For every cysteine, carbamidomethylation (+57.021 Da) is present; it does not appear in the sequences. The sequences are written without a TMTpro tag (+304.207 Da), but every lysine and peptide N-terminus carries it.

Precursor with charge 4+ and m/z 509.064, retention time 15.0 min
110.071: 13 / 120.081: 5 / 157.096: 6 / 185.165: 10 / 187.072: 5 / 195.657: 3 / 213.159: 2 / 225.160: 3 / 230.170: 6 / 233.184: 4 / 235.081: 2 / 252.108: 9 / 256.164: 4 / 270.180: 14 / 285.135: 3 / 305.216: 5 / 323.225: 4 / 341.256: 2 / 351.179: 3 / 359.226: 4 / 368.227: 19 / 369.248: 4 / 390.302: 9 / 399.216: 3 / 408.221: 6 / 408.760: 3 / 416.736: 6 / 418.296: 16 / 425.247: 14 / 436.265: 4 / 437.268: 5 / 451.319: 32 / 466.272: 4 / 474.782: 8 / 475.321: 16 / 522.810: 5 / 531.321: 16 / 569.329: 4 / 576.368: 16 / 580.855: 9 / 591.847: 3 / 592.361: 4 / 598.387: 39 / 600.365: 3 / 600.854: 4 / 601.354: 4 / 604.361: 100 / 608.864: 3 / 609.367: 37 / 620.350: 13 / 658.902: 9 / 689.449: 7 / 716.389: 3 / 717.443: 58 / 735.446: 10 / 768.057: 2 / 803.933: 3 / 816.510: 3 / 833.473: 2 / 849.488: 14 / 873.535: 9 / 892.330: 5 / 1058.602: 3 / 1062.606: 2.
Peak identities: immonium H at 110.071, immonium F at 120.081, int(VG) at 157.096, int(LV-CO) at 185.165, int(GE) at 187.072, int(LV) at 213.159, int(NH) at 252.108, int(VGV) at 256.164, int(LVG) at 270.180, int(HF) at 285.135, cleaved tag at 305.216, int(VNH) at 351.179, y3²⁺ at 368.227, int(LVGV) at 369.248, a1 at 390.302, y4-NH3²⁺ at 416.736, b1 at 418.296, y4²⁺ at 425.247, y1 at 451.319, y5-NH3²⁺ at 466.272, y5²⁺ at 474.782, b2 at 475.321, y6-NH3²⁺ at 522.810, y6²⁺ at 531.321, a3 at 576.368, y7²⁺ at 580.855, y2 at 598.387, y8-NH3²⁺ at 600.854, y8-NH3²⁺+i at 601.354, b3 at 604.361, y8²⁺ at 609.367, y9²⁺ at 658.902, a4 at 689.449, b4 at 717.443, y3 at 735.446, b5 at 816.510, y4 at 849.488, b6 at 873.535
ID: IGELVGVLVNHFK
How sure: confident
Other contenders: -
Modifications: only the fixed ones
Theoretical neutral mass: 2032.2330 Da
Explained intensity: 85%
Bonds covered: 12 of 12
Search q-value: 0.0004
Neutral mass: 2032.227 Da
Order taken from the database: none

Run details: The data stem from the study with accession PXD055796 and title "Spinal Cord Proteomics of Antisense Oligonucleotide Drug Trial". The sample material stems from Homo sapiens. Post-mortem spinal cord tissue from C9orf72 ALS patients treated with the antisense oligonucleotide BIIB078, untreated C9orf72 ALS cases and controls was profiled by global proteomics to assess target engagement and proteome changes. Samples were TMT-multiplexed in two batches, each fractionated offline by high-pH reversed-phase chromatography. Recorded for this sample: run type: fraction series; material: spinal cord tissue; extract: high-pH reversed-phase peptide fraction; fraction: 58. The digesting enzyme was trypsin. Instrument: Orbitrap Astral; fragmentation: HCD.